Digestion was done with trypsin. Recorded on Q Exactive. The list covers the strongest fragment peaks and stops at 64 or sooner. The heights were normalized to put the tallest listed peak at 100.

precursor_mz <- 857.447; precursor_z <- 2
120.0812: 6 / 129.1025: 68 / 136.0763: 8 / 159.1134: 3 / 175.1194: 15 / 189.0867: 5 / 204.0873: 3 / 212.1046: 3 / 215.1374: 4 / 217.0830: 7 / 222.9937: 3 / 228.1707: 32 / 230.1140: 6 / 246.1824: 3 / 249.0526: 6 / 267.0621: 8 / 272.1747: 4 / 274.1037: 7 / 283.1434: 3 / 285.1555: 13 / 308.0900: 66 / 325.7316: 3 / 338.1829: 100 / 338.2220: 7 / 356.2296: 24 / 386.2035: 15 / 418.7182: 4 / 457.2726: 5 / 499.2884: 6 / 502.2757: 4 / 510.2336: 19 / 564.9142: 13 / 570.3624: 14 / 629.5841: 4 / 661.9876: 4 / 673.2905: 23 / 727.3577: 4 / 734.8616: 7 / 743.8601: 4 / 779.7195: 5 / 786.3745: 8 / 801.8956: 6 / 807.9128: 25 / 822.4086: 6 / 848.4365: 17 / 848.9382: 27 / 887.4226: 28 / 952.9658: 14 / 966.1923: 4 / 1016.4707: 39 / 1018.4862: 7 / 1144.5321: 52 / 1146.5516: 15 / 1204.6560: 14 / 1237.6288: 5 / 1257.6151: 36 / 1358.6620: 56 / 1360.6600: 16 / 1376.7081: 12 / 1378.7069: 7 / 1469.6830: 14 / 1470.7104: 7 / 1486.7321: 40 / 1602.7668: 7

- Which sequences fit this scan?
    VKQTLQETLYGDYR 0.99

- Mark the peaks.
  175.1194 y1 | 338.1829 y2 | 510.2336 y4 | 673.2905 y5 | 786.3745 y6 | 887.4226 y7 | 1016.4707 y8 | 1144.5321 y9 | 1257.6151 y10 | 1358.6620 y11 | 1486.7321 y12 | 743.8601 y12^2 | 807.9128 y13^2 | 228.1707 b2 | 356.2296 b3 | 457.2726 b4 | 570.3624 b5 | 1204.6560 b10 | 1376.7081 b12 | 1469.6830 y12-17 | 734.8616 y12-18^2 | 338.2220 b3-18 | 848.4365 precursor-18^2 | 848.9382 precursor-17^2 | 212.1046 QT-18 internal | 215.1374 TL internal | 230.1140 QT internal | 136.0763 immonium Y

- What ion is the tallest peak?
  The peak at m/z 338.1829 comes from y2, that is, the last 2 residues (YR), charge 1+.

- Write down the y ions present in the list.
  y1, y2, y4, y5, y6, y7, y8, y9, y10, y11, y12 and y13.

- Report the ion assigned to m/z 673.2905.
  m/z 673.2905 = y5; the last 5 residues (YGDYR), charge 1+.

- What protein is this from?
  Putative cytotoxin-like protein (A0A4D5RLQ6, Ixodes scapularis), residues 192 to 205 (not unique: other genes encoding it, 2).